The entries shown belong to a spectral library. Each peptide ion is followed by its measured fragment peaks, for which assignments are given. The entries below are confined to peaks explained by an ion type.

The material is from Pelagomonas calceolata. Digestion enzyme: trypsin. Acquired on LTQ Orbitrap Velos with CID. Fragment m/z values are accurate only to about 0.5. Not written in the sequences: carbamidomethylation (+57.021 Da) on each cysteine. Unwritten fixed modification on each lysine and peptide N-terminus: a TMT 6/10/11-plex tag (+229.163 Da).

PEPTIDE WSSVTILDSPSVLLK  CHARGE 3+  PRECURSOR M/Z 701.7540
376.23 59 y1
377.20 7 y1 13C
443.31 31 y6(2+)
452.35 9 b6(2+)
486.90 5 y7(2+)
489.34 69 y2
490.33 13 y2 13C
508.88 15 b7(2+)
602.48 61 y3
603.47 15 y3 13C
610.04 35 b9(2+)
649.56 9 b10-H2O(2+)
671.45 9 b4-H2O
742.62 100 b12-H2O(2+)
751.67 19 b12(2+)
788.55 6 y5
790.47 11 b5
798.99 11 b13-H2O(2+)
808.26 88 b13(2+)
864.79 71 b14(2+)
875.52 4 a6
885.61 22 y6
886.63 8 y6 13C
903.54 27 b6
904.52 9 b6 13C
972.64 4 y7
1016.64 18 b7
1017.67 6 b7 13C
1087.70 5 y8
1131.66 9 b8
1132.63 6 b8 13C
1218.66 18 b9
1219.66 8 b9 13C
Estimated confidence: almost certain

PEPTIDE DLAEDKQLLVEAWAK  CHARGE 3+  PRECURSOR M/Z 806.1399
345.12 9 b1
376.20 13 y1
447.26 19 y2
448.20 5 y2 13C
565.82 6 b6(2+)
616.42 7 y3-NH3
630.10 43 b7(2+) or y12(3+)
633.42 30 y3
634.39 9 y3 13C
658.25 8 b4
686.41 54 b8(2+) or y4-H2O
704.41 28 y4
705.37 8 y4 13C
743.20 100 b9(2+)
773.41 38 b5
774.41 17 b5 13C
833.52 25 y5
834.51 13 y5 13C
857.37 68 b11(2+)
880.10 8 y11(2+)
893.01 54 b12(2+)
932.57 20 y6
933.57 12 y6 13C
944.70 5 y12(2+)
980.19 8 y13(2+)
985.53 8 b13(2+)
1021.20 6 b14(2+)
1037.11 19 y14(2+)
1045.64 13 y7
1046.65 6 y7 13C
Estimated confidence: almost certain